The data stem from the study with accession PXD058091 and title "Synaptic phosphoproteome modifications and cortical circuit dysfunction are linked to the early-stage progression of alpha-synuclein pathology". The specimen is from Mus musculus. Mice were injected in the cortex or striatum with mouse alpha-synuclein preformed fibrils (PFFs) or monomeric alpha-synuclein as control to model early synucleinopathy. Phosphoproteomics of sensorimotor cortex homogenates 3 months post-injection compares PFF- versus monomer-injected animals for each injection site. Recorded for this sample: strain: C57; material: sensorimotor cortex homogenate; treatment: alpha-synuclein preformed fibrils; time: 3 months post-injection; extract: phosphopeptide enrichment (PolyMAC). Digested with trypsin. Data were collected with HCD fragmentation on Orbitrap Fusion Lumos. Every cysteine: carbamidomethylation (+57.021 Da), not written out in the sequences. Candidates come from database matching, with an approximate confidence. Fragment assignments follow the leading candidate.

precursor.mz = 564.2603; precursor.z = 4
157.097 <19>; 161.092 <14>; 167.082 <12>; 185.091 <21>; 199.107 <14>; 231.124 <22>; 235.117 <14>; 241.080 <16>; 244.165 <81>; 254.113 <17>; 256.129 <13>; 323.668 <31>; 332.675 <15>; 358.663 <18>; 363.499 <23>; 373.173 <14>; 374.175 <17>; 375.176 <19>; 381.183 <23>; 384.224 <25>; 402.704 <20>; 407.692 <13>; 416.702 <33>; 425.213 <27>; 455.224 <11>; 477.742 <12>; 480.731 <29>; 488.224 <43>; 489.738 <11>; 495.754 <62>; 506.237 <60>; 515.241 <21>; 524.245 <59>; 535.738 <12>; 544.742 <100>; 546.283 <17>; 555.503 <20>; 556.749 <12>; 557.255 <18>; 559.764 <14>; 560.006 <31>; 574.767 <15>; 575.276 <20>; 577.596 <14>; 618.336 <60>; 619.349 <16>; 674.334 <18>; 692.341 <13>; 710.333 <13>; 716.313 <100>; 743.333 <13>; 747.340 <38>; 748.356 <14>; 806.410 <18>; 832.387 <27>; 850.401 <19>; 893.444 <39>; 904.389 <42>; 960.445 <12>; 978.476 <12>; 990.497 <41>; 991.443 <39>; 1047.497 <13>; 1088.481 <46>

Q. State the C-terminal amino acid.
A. Lysine (K).

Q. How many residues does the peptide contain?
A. Length: 21 residues.

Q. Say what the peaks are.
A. y2 +PK 244.165, y6 716.313, y6^2+ 358.663, y8 +ST 904.389, y9 +S 991.443, y10 +P 1088.481, y10^2+ 544.742, y10^3+ 363.499, y17^3+ 577.596, b4 524.245, b6 +PA 692.341, b8 +SA 850.401, b9 +Q 978.476, b9^2+ 489.738, y3-H3PO4^2+ 157.097, y4-H3PO4 384.224, y6-H3PO4 618.336, y8-H3PO4 806.410, y9-H3PO4 893.444, y10-H3PO4 990.497, y10-H3PO4^2+ 495.754, y10-H2O^2+ 535.738, y11-H3PO4^2+ 546.283, b2-H2O 241.080, b3-H2O^2+ 185.091, b4-H2O 506.237, b4-NH3^2+ 254.113, b6-H2O 674.334, b7-H2O^2+ 381.183, b8-H2O 832.387, b8-H2O^2+ 416.702, b9-H2O 960.445, b9-H2O^2+ 480.731, b10-H2O 1047.497, b11-H2O^2+ 574.767, b14-H2O^2+ 710.333, precursor-H2O^4+ 559.764, precursor-NH3^4+ 560.006, internal TP 199.107, internal HP 235.117, internal PAS 256.129, internal STPS 373.173, internal PASAQ 455.224

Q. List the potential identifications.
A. EEKHPASAQSTPSSTPHAS[Phospho]PK
Estimated confidence: very strong, 99%